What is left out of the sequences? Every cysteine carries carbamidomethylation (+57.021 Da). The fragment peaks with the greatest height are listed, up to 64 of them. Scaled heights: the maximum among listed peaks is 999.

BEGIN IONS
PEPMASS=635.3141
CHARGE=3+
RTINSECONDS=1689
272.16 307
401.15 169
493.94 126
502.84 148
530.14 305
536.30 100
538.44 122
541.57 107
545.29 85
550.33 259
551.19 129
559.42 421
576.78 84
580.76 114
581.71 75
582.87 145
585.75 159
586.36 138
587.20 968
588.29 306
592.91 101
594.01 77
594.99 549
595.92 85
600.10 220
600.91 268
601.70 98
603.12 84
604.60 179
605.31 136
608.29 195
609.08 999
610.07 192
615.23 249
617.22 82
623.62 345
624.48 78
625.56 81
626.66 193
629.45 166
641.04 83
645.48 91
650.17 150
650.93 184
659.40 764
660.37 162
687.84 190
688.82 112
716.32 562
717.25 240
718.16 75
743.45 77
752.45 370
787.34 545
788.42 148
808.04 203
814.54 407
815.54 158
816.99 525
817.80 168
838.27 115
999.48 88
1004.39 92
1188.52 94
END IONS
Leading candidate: IYLSHMGTTLAEGEEPR
Confidence in the match: near certain, 99%
Theoretical neutral mass: 1902.9146 Da
Matched intensity: 58%
Bond coverage: 9 of 16
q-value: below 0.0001
Order not shown by the fragments: I1-Y2, L3-M6, G7-T9, P16-R17
Fragment assignments: 587.20 y5; 659.40 b12²⁺; 716.32 y6; 594.99 b11²⁺; 787.34 y7; 816.99 b15²⁺; 559.42 b10²⁺; 814.54 y15²⁺; 752.45 b14²⁺; 272.16 y2; 588.29 y5 isotope; 530.14 y4; 550.33 b10-H2O²⁺; 717.25 y6 isotope; 808.04 b15-H2O²⁺; 687.84 b13²⁺; 401.15 y3; 629.45 prec-H2O³⁺; 585.75 b11-H2O²⁺; 788.42 y7 isotope; 502.84 b9²⁺; 493.94 b9-H2O²⁺; 580.76 y11²⁺; 1188.52 b11; 1004.39 b9; 743.45 b14-H2O²⁺

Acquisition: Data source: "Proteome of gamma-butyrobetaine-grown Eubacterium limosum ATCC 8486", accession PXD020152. Sample organism: Eubacterium limosum. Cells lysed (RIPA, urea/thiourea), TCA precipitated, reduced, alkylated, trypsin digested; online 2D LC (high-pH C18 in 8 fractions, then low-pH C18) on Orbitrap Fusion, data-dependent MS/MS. The protease used was trypsin. Instrument of acquisition: Orbitrap Fusion. Fragment m/z values are accurate only to about 0.5.